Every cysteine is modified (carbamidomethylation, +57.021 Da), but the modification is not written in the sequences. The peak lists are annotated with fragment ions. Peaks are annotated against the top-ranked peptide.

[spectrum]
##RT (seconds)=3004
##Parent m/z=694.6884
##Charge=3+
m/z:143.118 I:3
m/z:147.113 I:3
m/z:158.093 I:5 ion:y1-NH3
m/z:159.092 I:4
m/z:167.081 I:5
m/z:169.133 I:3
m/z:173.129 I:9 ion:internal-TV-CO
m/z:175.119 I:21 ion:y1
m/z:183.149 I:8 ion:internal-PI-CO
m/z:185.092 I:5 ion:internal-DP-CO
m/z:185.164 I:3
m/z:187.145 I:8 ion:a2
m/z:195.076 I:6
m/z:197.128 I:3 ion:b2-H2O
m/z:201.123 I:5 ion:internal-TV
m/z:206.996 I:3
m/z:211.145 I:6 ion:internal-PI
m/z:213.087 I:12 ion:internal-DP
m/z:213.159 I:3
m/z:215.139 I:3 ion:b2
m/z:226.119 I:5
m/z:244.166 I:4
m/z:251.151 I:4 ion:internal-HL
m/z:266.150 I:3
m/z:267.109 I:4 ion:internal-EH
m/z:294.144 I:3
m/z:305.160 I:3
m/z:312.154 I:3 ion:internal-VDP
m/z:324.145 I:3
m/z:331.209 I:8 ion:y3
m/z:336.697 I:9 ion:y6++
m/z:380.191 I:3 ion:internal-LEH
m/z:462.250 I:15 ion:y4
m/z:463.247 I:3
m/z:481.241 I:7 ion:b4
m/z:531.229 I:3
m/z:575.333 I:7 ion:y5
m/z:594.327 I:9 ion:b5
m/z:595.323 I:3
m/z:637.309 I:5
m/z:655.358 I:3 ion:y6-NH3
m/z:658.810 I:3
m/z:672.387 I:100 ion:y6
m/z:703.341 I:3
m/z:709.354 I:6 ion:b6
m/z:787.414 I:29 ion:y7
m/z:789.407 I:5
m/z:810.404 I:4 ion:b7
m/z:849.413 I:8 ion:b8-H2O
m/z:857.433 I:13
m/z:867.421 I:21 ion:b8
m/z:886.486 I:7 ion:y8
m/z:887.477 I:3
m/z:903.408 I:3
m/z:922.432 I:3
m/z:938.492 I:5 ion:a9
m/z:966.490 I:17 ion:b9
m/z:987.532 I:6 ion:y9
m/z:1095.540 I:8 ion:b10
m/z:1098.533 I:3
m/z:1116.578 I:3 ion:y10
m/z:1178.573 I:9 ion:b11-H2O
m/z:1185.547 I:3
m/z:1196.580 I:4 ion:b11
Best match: TLEHLDTGVETVDPIMGVR (very strong)
PTMs: none; Calculated mass: 2081.0463 Da; Cleavages seen: 15 of 18; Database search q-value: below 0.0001; Source protein: Argininosuccinate synthase (argG, A0ABY6IEV7); Species: Streptomyces peucetius; Order taken from the database: T1-L2, E3-H4, G17-V18

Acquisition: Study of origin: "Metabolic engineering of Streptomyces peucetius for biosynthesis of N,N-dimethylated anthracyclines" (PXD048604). This sample is of Streptomyces peucetius subsp. caesius origin. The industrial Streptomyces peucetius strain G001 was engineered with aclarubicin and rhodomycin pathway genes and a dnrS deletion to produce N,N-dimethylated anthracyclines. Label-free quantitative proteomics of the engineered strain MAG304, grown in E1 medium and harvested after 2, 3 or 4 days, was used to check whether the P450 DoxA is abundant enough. Proteins were cut into peptides with trypsin. Instrument = Q Exactive HF; fragmentation = HCD.